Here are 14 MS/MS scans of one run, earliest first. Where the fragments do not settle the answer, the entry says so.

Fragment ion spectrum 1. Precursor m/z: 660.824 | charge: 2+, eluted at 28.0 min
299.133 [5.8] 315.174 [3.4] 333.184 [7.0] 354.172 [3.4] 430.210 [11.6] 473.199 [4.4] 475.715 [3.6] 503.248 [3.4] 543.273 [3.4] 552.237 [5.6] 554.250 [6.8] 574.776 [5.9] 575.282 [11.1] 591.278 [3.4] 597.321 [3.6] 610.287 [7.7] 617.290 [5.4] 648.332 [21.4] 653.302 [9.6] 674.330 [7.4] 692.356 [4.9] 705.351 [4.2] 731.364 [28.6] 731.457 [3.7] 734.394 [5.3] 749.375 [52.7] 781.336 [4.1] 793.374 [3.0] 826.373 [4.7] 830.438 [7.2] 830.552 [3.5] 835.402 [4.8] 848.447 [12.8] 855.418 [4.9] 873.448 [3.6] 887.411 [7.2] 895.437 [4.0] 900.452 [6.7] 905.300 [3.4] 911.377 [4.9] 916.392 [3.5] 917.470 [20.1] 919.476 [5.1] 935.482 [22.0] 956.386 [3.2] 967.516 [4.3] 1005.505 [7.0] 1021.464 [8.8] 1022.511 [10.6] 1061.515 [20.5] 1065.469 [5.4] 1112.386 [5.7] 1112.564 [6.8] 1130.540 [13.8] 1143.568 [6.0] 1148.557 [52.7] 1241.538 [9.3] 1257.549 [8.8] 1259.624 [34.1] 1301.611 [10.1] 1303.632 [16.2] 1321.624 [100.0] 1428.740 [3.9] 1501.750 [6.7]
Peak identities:
  299.13 b4-H2O
  315.17 y3-H2O
  333.18 y3
  430.21 y4-H2O
  473.20 b6
  554.25 b7-H2O
  574.78 y12²⁺
  648.33 y6
  731.36 y7-H2O
  749.38 y7
  830.44 y8-H2O
  848.45 y8
  855.42 b10-H2O
  873.45 b10
  900.45 y9-NH3
  917.47 y9
  1061.52 y11
  1130.54 y12-H2O
  1148.56 y12
Leading candidate: TASGSS(-h2o)VTSLDGTR (0.25); alternatively TAS(-h2o)GSSVTSLDGTR (0.25); alternatively TASGS(-h2o)SVTSLDGTR (0.25)

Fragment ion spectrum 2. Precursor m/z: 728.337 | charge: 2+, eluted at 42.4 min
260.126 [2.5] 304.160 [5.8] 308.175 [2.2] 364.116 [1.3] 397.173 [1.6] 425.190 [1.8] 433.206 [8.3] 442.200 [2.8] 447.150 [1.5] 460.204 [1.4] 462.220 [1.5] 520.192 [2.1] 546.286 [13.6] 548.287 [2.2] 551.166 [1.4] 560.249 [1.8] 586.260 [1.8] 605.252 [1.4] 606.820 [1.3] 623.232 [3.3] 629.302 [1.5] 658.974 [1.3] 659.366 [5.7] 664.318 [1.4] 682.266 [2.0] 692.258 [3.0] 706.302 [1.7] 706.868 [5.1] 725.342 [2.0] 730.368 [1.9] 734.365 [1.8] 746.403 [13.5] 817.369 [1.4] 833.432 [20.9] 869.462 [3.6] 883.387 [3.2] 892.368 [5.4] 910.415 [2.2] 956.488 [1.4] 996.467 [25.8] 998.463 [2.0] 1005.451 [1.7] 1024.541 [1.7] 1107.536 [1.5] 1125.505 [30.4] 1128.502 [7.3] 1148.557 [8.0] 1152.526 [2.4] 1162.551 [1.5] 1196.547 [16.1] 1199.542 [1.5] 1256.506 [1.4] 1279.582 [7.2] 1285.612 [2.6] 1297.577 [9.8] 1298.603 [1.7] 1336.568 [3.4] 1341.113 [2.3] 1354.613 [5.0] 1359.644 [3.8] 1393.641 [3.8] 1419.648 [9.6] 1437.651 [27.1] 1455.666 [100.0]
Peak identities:
  260.13 b3
  304.16 y2
  364.12 int AEM(diox)
  433.21 y3
  442.20 b5-H2O
  460.20 b5
  546.29 y4
  623.23 b6
  659.37 y5
  692.26 b7-H2O
  746.40 y6
  833.43 y7
  892.37 b9-H2O
  996.47 y8
  1005.45 b10-H2O
  1125.51 y9
  1196.55 y10
  1279.58 y11-H2O
  1297.58 y11
  1354.61 y12
  1455.67 prec
Leading candidate: TGTAEM(diox)SSILEER (0.90)
Monoisotopic mass: 1454.6559 Da; Backbone bonds with an ion: 11 of 12; Residues the ladder does not order: E12-R13

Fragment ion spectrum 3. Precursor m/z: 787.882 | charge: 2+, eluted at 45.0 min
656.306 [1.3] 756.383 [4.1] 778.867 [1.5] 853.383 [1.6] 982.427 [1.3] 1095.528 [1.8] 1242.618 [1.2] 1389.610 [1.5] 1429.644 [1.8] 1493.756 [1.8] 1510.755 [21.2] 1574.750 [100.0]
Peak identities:
  778.87 prec-H2O²⁺
  853.38 b6
  982.43 b7
  1095.53 b8
  1574.75 prec
Leading candidate: M(diox)LREYQELM(ox)SVK (0.35)

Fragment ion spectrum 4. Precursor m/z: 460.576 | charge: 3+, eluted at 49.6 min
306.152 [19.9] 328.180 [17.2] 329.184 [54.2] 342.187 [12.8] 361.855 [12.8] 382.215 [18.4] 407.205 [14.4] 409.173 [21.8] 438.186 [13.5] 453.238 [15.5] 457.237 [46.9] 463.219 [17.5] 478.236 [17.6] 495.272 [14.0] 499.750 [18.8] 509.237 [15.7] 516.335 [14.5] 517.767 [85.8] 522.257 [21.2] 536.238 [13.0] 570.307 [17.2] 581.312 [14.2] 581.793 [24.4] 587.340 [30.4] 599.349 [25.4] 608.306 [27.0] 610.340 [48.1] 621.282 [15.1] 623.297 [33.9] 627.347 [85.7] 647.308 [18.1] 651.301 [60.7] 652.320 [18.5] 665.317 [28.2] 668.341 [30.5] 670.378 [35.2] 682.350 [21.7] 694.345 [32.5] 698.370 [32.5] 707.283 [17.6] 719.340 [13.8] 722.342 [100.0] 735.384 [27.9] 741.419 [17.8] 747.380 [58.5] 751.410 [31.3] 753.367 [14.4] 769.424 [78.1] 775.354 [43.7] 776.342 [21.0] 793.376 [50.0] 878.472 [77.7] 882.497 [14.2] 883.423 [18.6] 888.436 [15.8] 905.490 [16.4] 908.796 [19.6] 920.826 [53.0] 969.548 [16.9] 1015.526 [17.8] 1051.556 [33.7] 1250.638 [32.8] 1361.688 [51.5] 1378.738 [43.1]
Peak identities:
  329.18 y3-NH3
  409.17 b3
  457.24 y4-NH3
  517.77 b9²⁺
  522.26 b4
  581.79 b10²⁺
  587.34 y5
  608.31 b11-H2O²⁺
  651.30 b5
  694.35 a6
  722.34 b6
  775.35 b7-H2O
  776.34 b7-NH3
  793.38 b7
  888.44 b8-H2O
Leading candidate: RVELEAALQQAK and an aluminium ion in place of three protons (+23.958 Da), position not fixed by the fragments (0.90)

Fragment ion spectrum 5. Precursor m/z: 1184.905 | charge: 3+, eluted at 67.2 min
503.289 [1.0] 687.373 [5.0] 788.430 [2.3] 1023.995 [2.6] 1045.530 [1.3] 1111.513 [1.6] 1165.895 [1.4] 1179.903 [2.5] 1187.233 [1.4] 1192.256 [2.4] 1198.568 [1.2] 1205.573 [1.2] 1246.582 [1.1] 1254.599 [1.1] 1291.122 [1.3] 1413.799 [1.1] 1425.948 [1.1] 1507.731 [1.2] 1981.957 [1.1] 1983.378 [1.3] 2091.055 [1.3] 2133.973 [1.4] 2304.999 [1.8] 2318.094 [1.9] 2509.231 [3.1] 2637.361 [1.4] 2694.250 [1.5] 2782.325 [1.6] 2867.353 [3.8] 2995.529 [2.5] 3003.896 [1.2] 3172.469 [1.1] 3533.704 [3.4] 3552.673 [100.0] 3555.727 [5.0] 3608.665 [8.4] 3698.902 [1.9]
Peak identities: none
Leading candidate: not identified

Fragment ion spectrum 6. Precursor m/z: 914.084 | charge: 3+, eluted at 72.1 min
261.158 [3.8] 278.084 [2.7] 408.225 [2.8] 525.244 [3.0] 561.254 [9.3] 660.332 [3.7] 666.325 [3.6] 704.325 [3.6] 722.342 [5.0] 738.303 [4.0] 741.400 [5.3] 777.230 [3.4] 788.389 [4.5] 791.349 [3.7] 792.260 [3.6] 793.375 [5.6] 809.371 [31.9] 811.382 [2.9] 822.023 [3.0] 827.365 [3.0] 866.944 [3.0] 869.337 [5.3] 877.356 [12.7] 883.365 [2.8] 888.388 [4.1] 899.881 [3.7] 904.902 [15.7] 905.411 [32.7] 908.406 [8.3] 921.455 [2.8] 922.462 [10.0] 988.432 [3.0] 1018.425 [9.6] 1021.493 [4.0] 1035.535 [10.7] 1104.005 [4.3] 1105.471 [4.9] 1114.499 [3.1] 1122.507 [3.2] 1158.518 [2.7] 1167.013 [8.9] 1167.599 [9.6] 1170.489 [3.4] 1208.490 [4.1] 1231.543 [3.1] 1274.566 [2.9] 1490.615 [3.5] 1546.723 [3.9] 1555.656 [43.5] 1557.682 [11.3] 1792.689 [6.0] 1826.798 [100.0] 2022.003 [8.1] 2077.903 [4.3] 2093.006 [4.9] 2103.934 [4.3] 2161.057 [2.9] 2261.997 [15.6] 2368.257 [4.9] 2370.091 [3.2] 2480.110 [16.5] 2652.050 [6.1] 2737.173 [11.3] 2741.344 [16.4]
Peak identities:
  261.16 b2
  408.23 b3
  561.25 y5
  660.33 y6
  788.39 y8
  827.37 y23³⁺
  908.41 prec-NH3³⁺
  1021.49 b10-H2O
  1122.51 y21-H2O²⁺
  1158.52 y22-NH3²⁺
  1167.01 y22²⁺
  1167.60 b11
  1231.54 y23-H2O²⁺
  1274.57 b24-H2O²⁺
  1555.66 y14-H2O
  2103.93 y19
  2262.00 y21
  2480.11 y23
Leading candidate: IFFAGTETATKWSGYM(diox)EGAVEAGER (0.35); alternatively IFFAGTETATKW(diox)SGYMEGAVEAGER (0.05)

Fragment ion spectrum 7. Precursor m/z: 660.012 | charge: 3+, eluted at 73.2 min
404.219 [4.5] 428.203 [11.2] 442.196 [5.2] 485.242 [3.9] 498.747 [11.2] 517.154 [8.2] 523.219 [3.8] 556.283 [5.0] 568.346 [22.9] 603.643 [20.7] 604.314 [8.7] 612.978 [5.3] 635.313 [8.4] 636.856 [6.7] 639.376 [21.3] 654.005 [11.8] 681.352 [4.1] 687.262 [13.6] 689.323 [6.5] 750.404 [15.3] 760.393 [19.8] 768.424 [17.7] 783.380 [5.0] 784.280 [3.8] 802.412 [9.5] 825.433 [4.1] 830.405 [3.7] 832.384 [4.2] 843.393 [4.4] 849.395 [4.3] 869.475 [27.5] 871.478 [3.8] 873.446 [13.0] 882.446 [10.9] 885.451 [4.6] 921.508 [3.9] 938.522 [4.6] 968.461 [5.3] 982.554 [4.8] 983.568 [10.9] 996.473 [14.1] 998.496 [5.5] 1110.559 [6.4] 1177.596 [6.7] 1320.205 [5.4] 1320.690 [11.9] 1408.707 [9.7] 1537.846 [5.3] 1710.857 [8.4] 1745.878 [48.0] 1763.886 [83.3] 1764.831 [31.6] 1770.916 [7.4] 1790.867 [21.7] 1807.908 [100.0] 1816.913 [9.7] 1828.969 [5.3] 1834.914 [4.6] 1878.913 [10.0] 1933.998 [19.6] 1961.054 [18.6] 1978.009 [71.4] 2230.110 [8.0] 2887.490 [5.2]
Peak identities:
  442.20 b8²⁺
  498.75 b9²⁺
  568.35 y5
  639.38 y6
  654.01 prec-H2O³⁺
  750.40 y7-H2O
  768.42 y7
  869.48 y8
  982.55 y9
  996.47 b9
  1710.86 y15
  1790.87 y16-NH3
  1807.91 y16
  1978.01 prec
Leading candidate: VAPEEHPTLLTEAPLNPK and a sodium ion in place of a proton (+21.982 Da), position not fixed by the fragments (0.40)

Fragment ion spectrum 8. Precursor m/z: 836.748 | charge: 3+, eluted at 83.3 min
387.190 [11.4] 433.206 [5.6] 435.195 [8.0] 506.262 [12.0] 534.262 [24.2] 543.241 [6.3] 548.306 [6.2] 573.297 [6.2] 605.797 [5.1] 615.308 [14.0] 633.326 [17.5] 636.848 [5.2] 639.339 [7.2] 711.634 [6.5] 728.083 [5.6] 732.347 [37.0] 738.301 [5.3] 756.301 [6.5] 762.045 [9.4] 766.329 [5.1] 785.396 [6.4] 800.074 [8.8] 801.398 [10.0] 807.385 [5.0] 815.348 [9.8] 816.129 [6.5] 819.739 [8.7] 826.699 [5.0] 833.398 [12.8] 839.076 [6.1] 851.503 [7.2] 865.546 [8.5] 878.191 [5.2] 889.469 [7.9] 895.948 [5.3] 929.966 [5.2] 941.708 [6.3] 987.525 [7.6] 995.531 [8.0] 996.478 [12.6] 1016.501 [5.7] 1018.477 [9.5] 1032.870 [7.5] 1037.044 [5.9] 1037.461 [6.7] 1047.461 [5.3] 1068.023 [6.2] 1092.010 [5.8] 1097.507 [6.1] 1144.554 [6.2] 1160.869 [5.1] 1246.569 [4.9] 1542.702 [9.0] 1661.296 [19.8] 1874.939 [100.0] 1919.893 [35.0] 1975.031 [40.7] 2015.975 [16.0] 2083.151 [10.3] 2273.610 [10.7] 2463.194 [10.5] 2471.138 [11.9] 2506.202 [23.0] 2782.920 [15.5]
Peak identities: none
Leading candidate: no confident match

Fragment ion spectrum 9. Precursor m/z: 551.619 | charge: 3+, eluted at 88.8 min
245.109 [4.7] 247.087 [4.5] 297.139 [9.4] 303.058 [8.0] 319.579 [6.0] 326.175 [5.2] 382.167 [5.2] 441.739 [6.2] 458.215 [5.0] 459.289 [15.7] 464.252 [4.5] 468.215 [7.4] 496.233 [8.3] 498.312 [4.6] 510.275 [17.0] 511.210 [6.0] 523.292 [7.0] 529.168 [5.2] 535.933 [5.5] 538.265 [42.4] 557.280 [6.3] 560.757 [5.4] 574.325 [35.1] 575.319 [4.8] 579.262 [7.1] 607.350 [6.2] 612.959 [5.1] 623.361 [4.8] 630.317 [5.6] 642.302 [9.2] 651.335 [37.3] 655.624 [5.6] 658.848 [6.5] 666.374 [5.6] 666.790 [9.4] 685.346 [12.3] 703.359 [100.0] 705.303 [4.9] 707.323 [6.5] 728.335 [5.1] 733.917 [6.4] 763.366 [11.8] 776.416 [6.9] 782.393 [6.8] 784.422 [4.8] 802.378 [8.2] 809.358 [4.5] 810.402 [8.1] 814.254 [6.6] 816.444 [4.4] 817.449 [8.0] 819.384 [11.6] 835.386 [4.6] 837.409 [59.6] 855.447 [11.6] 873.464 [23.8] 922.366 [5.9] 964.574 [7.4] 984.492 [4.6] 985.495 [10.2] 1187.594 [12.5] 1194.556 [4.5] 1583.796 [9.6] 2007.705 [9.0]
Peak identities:
  459.29 y4
  685.35 y6-H2O
  703.36 y6
  816.44 y7
  819.38 b8-H2O
  837.41 b8
  1194.56 b11
Leading candidate: TSQ(deam)TVATFLDELAQK (0.25); alternatively TSQTVATFLDELAQK with an M+1 precursor (0.10)

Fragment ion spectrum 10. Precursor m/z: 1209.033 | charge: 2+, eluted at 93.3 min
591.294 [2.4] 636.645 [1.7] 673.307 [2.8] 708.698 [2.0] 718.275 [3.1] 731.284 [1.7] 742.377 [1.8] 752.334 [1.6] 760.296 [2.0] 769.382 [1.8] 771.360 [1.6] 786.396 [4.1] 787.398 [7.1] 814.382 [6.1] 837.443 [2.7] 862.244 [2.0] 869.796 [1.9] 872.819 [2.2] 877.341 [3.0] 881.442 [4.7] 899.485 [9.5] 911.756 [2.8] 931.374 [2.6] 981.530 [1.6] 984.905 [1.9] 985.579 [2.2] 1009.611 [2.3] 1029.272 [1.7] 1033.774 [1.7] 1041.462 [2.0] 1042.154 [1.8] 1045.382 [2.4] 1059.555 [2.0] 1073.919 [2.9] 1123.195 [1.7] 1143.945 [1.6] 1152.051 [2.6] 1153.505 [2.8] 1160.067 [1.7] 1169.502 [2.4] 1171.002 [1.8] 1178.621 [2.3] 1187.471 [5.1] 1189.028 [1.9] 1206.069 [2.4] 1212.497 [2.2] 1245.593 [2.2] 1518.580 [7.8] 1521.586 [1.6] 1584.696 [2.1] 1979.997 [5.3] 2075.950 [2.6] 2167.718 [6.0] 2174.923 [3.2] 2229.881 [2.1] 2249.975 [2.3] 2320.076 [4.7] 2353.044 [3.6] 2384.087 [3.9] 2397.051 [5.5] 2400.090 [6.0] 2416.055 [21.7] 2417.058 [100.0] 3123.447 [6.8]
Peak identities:
  673.31 b6
  769.38 b7-NH3
  786.40 b7
  899.49 b8
  1187.47 y9
  1518.58 y12
  2075.95 b18
  2417.06 prec
Leading candidate: LQTTDNLLPM(ox)SPEEFDEVS(ph)R (0.65)

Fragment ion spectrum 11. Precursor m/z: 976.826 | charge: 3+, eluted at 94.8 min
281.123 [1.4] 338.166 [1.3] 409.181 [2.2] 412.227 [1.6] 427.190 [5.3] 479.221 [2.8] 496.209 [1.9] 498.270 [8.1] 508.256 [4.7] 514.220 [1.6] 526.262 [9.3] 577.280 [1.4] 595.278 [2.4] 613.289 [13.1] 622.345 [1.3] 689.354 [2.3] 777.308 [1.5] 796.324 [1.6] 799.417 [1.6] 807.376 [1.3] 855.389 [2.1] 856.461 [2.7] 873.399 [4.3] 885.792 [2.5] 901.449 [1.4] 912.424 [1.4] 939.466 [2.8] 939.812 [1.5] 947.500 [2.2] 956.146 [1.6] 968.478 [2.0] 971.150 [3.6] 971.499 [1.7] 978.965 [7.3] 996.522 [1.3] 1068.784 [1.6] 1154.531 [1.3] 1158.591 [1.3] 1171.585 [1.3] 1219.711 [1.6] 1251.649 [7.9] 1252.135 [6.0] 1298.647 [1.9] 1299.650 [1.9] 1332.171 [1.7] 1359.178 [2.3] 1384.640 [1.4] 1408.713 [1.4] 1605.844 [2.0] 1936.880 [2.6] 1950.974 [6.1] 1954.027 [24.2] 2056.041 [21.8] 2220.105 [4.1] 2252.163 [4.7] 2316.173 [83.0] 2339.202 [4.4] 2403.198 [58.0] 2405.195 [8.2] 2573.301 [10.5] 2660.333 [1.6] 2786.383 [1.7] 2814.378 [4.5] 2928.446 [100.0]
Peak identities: none
Leading candidate: unknown

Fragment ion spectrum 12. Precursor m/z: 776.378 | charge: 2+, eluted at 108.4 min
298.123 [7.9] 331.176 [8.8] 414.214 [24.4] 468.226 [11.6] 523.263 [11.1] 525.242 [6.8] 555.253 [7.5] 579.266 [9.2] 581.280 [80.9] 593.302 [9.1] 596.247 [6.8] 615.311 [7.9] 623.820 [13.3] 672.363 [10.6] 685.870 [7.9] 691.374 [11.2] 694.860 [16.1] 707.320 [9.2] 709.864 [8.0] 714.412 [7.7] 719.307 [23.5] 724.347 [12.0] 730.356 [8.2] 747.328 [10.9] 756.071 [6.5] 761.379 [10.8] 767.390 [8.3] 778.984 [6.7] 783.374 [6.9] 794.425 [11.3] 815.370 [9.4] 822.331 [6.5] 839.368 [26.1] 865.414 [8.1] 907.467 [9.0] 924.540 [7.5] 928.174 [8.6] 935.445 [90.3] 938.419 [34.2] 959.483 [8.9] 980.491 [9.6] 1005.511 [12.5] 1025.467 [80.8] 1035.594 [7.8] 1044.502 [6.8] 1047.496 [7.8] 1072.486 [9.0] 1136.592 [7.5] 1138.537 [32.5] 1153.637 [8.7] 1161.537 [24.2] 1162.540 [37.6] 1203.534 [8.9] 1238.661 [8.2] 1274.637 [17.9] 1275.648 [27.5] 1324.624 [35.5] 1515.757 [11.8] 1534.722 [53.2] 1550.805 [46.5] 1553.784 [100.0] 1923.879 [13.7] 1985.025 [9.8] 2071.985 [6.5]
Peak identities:
  331.18 y2-H2O
  414.21 b3
  707.32 y5-NH3
  724.35 y5
  767.39 prec-H2O²⁺
  822.33 y6-NH3
  839.37 y6
  938.42 y7
  1025.47 y8
  1138.54 y9
  1324.62 y10
Leading candidate: LNWLSVDFNNW(ox)K (0.75)

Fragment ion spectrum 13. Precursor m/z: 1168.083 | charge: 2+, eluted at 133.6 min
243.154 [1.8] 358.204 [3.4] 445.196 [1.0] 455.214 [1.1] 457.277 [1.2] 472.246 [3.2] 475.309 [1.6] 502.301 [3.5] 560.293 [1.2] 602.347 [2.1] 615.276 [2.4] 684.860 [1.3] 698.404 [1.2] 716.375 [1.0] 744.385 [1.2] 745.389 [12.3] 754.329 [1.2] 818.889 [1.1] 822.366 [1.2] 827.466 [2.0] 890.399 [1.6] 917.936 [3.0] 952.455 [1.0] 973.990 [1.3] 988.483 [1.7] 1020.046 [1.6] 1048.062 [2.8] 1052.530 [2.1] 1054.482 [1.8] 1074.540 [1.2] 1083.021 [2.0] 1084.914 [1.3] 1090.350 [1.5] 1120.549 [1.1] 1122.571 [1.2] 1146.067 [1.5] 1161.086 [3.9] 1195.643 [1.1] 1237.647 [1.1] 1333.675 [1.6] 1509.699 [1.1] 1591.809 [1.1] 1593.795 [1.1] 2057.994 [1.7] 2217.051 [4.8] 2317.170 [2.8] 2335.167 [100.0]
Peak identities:
  358.20 y3
  472.25 y4
  502.30 b5
  745.39 b7
  827.47 y7
  973.99 y16²⁺
  1083.02 y18²⁺
  2057.99 b18-NH3
  2335.17 prec
Leading candidate: GLAFIQDPDGYW(diox)IEILNPNK (0.35)

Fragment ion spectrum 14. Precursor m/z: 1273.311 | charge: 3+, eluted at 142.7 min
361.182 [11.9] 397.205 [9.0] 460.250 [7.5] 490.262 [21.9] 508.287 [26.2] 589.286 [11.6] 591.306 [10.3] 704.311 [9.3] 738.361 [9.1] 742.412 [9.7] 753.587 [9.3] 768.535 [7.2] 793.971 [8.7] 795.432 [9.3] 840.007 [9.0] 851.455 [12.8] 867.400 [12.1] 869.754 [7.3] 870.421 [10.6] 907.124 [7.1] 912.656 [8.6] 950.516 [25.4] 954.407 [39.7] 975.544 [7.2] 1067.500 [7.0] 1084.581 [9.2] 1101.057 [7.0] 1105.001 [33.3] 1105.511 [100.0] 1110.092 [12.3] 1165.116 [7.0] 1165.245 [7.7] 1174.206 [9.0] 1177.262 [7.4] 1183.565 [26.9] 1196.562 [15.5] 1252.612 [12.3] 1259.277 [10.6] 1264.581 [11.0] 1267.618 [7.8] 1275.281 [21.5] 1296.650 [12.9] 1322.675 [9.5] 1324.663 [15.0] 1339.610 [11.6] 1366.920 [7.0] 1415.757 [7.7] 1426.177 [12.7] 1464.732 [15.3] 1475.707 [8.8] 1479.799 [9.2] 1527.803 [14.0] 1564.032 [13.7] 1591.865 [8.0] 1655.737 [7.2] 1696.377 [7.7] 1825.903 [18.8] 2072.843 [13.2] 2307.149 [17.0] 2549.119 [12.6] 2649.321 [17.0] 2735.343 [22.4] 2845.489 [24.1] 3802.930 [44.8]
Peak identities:
  361.18 y3
  460.25 y4
  589.29 y5
  704.31 y6
  738.36 b7-NH3
  851.46 b8-NH3
  867.40 y7
  950.52 b9-NH3
  954.41 y8
  1067.50 y9
  1105.51 y20²⁺
  1110.09 b21-H2O²⁺
  1165.25 y32³⁺
  1183.57 y21²⁺
  1267.62 prec-NH3³⁺
  1296.65 y23²⁺
  1322.68 b13-NH3
  1339.61 y12
  1426.18 y26²⁺
  1475.71 y27²⁺
  1591.87 b15-NH3
  2649.32 y24
Leading candidate: QPVTVTELVDSGILRPSTVN(deam)ELESGQISYDEVGER (0.80)

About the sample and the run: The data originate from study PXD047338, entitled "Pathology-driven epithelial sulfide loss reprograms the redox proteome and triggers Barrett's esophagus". The biological material was derived from Homo sapiens. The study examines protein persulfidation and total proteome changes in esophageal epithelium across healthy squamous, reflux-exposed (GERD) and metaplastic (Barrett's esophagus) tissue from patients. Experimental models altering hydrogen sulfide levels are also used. Recorded for this sample: material: esophageal biopsy. Proteins were digested with trypsin. Instrument: timsTOF Pro 2.